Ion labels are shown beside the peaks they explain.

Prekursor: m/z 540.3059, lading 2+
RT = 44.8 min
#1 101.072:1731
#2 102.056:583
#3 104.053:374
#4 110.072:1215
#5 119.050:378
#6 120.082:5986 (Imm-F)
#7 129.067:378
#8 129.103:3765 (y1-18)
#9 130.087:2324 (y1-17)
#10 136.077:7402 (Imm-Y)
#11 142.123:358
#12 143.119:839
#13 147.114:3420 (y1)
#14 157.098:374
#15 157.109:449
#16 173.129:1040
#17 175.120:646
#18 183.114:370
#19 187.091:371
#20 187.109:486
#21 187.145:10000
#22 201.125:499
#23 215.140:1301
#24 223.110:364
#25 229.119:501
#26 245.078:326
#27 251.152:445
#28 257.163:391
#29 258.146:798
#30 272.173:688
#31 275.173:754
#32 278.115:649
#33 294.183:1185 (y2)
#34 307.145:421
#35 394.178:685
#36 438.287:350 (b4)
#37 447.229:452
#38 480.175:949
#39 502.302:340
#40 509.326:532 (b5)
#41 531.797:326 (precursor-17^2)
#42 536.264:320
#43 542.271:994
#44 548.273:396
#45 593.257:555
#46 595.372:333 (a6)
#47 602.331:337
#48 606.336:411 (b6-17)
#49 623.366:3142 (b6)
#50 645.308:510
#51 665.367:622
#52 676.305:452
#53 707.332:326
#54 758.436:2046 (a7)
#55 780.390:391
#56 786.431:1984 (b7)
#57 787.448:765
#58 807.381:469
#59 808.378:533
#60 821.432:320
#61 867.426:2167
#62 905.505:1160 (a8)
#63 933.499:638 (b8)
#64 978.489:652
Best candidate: RPIAANYFK (secure)
Chemical formula: C51H78N14O12
Monoisotopic mass: 1078.5924 Da
Explained intensity: 47%
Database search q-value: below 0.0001
Protein: Medium-chain fatty acid-CoA ligase (FAA21, A0A1D8PJI7)
Residues: 692-700
Protein's organism: Candida albicans

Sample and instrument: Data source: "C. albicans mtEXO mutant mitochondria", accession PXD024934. In terms of species, the sample is from Candida albicans. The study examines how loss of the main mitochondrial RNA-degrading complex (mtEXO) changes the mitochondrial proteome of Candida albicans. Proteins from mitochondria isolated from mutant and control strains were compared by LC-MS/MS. Sample conditions: material: isolated mitochondria; extract: FASP trypsin digest. Cleavage enzyme: trypsin. Precursors were fragmented using HCD; instrument: LTQ Orbitrap Elite.